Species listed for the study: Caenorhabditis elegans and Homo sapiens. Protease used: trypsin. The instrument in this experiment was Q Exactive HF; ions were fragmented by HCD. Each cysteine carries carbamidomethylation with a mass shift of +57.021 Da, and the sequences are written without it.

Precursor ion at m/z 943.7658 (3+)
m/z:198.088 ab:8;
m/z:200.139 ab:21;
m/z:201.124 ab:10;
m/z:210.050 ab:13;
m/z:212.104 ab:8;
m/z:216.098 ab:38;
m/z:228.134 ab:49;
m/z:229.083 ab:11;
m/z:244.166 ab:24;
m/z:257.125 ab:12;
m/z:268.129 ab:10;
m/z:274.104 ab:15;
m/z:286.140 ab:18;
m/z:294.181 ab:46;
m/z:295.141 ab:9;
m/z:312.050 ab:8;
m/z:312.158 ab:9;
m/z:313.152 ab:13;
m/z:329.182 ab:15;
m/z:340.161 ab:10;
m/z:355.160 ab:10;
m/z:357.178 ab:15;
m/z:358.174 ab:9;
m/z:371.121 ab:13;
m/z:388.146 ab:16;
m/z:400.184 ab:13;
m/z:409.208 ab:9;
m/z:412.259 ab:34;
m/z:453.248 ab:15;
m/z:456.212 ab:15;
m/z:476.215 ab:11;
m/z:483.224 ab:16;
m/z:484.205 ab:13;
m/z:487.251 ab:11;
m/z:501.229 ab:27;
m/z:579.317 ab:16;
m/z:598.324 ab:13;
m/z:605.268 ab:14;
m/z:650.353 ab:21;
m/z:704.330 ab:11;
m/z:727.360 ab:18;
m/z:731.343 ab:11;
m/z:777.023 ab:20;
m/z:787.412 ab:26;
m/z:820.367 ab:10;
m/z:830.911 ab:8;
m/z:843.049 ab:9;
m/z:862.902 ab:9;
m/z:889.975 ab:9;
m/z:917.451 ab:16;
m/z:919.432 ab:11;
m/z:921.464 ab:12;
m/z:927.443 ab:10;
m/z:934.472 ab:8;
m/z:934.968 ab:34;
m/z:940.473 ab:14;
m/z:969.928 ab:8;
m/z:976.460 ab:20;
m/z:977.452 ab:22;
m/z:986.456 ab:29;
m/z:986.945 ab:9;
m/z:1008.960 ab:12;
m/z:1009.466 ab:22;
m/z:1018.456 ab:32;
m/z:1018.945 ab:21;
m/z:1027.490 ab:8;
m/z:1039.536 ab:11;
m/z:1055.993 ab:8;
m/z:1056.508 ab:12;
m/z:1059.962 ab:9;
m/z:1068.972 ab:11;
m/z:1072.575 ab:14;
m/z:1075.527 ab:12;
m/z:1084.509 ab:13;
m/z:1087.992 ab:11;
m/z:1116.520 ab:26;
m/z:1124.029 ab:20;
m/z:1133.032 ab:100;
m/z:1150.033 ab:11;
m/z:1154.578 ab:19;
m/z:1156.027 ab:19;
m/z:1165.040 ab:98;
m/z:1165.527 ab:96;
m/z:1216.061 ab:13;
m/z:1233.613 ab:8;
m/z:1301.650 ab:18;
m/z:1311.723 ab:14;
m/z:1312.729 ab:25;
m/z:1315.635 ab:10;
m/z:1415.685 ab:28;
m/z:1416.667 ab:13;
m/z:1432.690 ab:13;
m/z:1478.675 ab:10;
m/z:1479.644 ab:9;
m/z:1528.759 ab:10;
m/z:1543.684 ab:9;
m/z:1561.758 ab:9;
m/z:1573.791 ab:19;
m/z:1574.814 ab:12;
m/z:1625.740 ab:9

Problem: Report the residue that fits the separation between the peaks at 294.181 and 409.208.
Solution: The step is 115.027; aspartate (D) has residue mass 115.027 and matches it.

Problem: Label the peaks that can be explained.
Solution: y2 +FK 294.181; y3 +D 409.208; y5 +GL 579.317; y6 +A 650.353; y7 +H 787.412; y14 1625.740; y15^2+ +V 862.902; y16^2+ +E 927.443; y17^2+ +Y 1008.960; y19^2+ +GT 1087.992; y20^2+ +G 1116.520; y21^2+ +P 1165.040; b3 +GDL 286.140; b4 +N 400.184; b5 +T 501.229; y13-H2O 1478.675; y13-NH3 1479.644; y15-CH4SO^2+ 830.911; y19-CH4SO^2+ 1055.993; y20-CH4SO^2+ 1084.509; y21-CH4SO^2+ 1133.032; y21-H2O^2+ 1156.027; b3-H2O 268.129; b5-H2O 483.224; b5-NH3 484.205; int. GGT-H2O 198.088; int. PGG 212.104; int. GGT 216.098; int. NTP-H2O 295.141; int. NTP 313.152; int. LNT 329.182; int. AGLD 357.178; int. PGGTY 476.215; y17^2+ 13C 1009.466

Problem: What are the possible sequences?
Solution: GDLNTPGGTYEVESM[Oxidation]GFRDHAGLDFK
Chance of being right: 99%

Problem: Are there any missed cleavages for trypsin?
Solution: 1 in total, after R18.

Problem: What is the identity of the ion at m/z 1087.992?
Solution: The annotation at m/z 1087.992 is y19^2+, which stands for the last 19 residues (GTYEVESMGFRDHAGLDFK), charge 2+.